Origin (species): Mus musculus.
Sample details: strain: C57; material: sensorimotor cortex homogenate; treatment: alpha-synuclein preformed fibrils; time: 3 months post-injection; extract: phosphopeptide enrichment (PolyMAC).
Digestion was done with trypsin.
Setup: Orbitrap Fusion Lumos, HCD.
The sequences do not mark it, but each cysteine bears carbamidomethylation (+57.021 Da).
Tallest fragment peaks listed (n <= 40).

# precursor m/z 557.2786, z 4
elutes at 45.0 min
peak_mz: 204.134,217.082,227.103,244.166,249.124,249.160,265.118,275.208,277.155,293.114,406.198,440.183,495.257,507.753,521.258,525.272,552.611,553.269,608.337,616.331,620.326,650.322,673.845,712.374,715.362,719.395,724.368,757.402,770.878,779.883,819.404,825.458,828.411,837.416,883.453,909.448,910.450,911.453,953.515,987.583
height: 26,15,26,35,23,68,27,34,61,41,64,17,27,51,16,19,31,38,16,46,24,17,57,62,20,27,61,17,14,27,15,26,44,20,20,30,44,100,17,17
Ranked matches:
1. IYEFPETDDEEENKLVKK, very strong
Mods: none; Chemical formula: C99H152N22O36; Intensity explained: 54%; Backbone bonds with an ion: 9 of 17; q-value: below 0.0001; Organism: Mus musculus; Observed mass: 2225.085 Da
Fragment ions: 249.160 = a2, 406.198 = b3, 277.155 = b2, 724.368 = y12^2, 673.845 = y11^2, 616.331 = y10^2, 828.411 = y14-18^2, 293.114 = internal-YE, 553.269 = b4, 275.208 = y2, 265.118 = internal-YE-28, 779.883 = y13-18^2, 227.103 = internal-PE, 837.416 = y14^2, 715.362 = y12-18^2, 525.272 = a4, 987.583 = y8, 440.183 = internal-YEF, 650.322 = b5, 217.082 = internal-TD
Apparently also in the isolation window: RPNSGSLIQVVTTDGK (3+, m/z 557.97): 204.134 = y2, 521.258 = y5, 620.326 = y6, 712.374 = b7, 719.395 = y7, 825.458 = b8, 953.515 = b9